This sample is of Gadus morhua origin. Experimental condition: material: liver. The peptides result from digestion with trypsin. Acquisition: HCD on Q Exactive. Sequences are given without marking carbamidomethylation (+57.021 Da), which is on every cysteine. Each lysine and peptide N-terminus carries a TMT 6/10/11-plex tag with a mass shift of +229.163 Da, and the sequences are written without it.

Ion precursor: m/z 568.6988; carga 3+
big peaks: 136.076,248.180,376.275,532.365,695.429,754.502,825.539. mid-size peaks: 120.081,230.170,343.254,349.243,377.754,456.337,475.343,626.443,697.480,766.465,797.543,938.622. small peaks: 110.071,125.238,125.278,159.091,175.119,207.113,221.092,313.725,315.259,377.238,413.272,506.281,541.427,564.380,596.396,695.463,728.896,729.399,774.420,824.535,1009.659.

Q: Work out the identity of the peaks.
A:
mz,ion
376.275,y1
475.343,y2
532.365,y3
695.429,y4
766.465,y5
343.254,b1
456.337,b2
626.443,b4
697.480,b5
754.502,b6
825.539,b7
938.622,b8
1009.659,b9
315.259,a1
541.427,a3
797.543,a7
221.092,int YG
136.076,immonium Y
230.170,cleaved tag

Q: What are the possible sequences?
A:
* LLIGAGALAYGVK, 99%